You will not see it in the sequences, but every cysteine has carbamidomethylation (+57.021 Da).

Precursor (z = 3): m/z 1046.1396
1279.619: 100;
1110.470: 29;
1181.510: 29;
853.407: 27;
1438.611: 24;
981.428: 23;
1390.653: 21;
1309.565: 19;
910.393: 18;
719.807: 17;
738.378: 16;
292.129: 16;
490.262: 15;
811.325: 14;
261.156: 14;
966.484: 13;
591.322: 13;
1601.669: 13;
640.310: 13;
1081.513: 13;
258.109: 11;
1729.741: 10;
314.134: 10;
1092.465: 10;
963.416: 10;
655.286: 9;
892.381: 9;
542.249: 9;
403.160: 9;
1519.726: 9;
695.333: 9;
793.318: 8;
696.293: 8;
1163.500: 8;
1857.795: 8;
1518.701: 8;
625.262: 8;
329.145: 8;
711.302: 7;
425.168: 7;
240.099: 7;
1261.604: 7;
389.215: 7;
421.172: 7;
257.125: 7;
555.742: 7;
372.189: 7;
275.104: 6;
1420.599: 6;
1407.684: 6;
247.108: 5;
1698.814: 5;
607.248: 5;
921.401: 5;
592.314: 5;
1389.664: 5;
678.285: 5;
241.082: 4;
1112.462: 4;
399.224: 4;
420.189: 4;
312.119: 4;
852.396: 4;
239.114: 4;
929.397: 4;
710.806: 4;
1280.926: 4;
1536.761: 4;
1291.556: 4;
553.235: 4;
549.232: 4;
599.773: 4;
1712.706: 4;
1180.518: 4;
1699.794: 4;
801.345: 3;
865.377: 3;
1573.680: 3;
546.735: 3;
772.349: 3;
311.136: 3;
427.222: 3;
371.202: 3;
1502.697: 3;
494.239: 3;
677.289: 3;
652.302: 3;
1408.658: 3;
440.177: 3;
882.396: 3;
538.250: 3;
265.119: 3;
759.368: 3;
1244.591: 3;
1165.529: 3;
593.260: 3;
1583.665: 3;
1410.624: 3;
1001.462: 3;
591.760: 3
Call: EETGAHADVAEAQEYQQPTDIDFTTQGGK
Confidence in the match: 0.99
Calculated mass: 3135.3905 Da; Precursor mass error: +2.1 ppm; Intensity explained: 85%; Backbone bonds with an ion: 19 of 28; Measured neutral mass: 3135.397 Da; Stretches of unproven order: E1-H6, P18-T19, F23-T24, G27-K29
Annotated peaks:
1279.619  y12
1110.470  b11
1181.510  b12
853.407  y8
1438.611  b14
981.428  b10
1390.653  y13-NH3
1309.565  b13
910.393  b9
719.807  b14^2+
738.378  y7
292.129  int. YQ
490.262  y5
811.325  b8
261.156  y3
966.484  y9
1601.669  b15
640.310  y12^2+
1081.513  y10
258.109  int. QE
1729.741  b16
314.134  int. PTD
1092.465  b11-H2O
963.416  b10-H2O
655.286  b13^2+
892.381  b9-H2O
542.249  int. PTDID
403.160  int. QEY-H2O
695.333  y13-H2O^2+
793.318  b8-H2O
696.293  b7
1163.500  b12-H2O
1857.795  b17
1518.701  y14-NH3
625.262  b6
329.145  int. EAQ
711.302  b14-NH3^2+
240.099  int. QE-H2O
1261.604  y12-H2O
389.215  y4
421.172  int. QEY
257.125  int. QQ
555.742  b11^2+
372.189  y4-NH3
1420.599  b14-H2O
1407.684  y13
1698.814  y15
607.248  b6-H2O
1389.664  y13-H2O
678.285  b7-H2O
241.082  b2-H2O
420.189  int. YQQ
929.397  b17^2+
710.806  b14-H2O^2+
1291.556  b13-H2O
549.232  int. QEYQ
1712.706  b16-NH3
801.345  b15^2+
865.377  b16^2+
1573.680  a15
546.735  b11-H2O^2+
311.136  int. EAQ-H2O
427.222  int. PTDI
371.202  y4-H2O
882.396  a9
759.368  y14-H2O^2+
1165.529  y11-NH3
1583.665  b15-H2O
1410.624  a14

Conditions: The peptides come from proteins digested with trypsin. Fragmentation mode: HCD.